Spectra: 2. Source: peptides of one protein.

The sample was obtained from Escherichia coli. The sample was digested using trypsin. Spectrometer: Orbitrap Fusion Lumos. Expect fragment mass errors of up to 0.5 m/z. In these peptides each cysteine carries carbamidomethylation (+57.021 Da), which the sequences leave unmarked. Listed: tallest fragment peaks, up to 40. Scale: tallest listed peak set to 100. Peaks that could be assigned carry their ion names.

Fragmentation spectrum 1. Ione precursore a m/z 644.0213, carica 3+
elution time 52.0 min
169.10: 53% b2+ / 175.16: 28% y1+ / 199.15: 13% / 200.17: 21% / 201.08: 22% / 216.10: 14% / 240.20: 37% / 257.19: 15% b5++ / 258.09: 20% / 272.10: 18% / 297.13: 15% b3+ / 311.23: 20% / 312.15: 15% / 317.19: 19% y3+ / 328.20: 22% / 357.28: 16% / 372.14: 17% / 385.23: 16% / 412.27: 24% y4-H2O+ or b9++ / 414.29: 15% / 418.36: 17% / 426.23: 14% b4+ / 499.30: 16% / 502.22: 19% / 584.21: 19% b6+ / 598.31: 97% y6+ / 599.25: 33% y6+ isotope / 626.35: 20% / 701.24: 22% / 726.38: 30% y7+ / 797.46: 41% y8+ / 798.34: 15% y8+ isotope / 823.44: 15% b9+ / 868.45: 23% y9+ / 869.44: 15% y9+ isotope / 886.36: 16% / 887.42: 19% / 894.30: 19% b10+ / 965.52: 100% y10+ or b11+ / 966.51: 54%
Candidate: PAKESAPAAAAPAAQPALAAR
Certainty: almost certain

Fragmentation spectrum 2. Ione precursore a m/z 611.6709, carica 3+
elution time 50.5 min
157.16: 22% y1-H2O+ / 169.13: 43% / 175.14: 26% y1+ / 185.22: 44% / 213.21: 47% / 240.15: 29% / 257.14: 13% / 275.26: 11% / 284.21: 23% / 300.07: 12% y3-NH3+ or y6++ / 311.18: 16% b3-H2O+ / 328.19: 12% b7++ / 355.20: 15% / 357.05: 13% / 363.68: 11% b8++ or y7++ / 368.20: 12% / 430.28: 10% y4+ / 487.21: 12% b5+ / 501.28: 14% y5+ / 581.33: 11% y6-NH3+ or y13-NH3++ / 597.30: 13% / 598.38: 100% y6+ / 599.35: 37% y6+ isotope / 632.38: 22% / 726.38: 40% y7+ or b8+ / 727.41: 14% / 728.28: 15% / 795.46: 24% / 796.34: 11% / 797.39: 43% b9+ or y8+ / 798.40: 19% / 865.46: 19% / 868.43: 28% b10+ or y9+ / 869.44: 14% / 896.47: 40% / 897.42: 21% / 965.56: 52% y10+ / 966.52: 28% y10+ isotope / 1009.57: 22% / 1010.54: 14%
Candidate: AKESAPAAAAPAAQPALAAR
Certainty: almost certain

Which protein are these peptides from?
Dihydrolipoyllysine-residue succinyltransferase component of 2-oxoglutarate dehydrogenase complex (sucB, P0AFG7).

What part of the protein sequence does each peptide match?
PAKESAPAAAAPAAQPALAAR (154-174), AKESAPAAAAPAAQPALAAR (155-174).

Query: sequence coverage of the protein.
They account for 21 of the protein's 405 residues (5%).